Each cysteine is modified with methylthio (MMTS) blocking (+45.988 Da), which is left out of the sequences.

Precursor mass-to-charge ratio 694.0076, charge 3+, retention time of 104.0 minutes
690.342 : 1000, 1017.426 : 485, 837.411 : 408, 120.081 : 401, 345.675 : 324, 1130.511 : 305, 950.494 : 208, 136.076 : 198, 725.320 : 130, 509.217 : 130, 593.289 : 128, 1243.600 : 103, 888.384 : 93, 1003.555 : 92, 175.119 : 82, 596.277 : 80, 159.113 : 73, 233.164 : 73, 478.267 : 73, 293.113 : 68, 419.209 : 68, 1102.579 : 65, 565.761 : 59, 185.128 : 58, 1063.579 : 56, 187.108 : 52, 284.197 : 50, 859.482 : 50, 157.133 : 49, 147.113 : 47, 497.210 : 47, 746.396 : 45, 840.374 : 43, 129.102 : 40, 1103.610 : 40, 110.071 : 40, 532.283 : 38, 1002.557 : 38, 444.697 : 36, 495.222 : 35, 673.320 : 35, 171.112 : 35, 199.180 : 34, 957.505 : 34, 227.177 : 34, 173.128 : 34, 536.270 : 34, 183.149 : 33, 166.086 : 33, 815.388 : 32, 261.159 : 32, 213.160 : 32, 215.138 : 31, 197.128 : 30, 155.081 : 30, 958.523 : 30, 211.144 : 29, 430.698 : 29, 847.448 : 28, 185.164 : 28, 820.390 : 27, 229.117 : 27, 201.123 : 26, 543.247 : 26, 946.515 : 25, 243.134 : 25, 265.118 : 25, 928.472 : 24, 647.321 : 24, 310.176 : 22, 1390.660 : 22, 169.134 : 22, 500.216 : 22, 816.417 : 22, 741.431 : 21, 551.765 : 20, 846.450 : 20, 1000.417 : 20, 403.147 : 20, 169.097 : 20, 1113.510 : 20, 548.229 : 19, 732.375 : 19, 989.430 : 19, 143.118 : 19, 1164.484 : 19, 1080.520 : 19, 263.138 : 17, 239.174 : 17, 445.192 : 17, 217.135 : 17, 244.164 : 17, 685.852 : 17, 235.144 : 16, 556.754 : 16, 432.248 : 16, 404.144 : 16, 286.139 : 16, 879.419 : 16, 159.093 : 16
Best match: GSSHQVEYEILFPGCVLR
Assignment confidence: very strong, 99%
Mods: only the fixed ones; Chemical formula: C92H142N24O27S2; Theoretical neutral mass: 2078.9918 Da; Share of listed intensity explained: 74%; Bond coverage: 11 of 17; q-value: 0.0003; Measured neutral mass: 2079.001 Da; Residues whose order the peaks leave open: G1-Q5, C15-L17
Labelled peaks:
ion	m/z
y1	175.12
y4	536.27
y5	593.29
y6	690.34
y6 2+	345.68
y7	837.41
y7 2+	419.21
y8	950.49
y9	1063.58
b5	497.21
b6	596.28
b7	725.32
b8	888.38
b8 2+	444.70
b9	1017.43
b9 2+	509.22
b10	1130.51
b10 2+	565.76
b11	1243.60
b12	1390.66
y6-NH3	673.32
y7-NH3	820.39
b9-H2O 2+	500.22
b10-H2O 2+	556.75
a9	989.43
int. PG	155.08
int. VL-CO	185.16
int. IL-CO	199.18
int. VE-CO	201.12
int. VL	213.16
int. EI-CO	215.14
int. IL	227.18
int. VE	229.12
int. LF-CO	233.16
int. EI	243.13
int. LF	261.16
int. EY-CO	265.12
int. EY	293.11
int. PGCV	403.15
immonium H	110.07
immonium F	120.08
immonium Y	136.08

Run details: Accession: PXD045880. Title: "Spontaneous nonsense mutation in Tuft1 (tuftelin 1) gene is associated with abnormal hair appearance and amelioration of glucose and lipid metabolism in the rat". Species: Rattus norvegicus. Recorded for this sample: strain: BXH6 recombinant inbred; material: liver; genotype: Tuft1 nonsense mutant. Digestion enzyme: trypsin. Measured on Orbitrap Exploris 480 (HCD).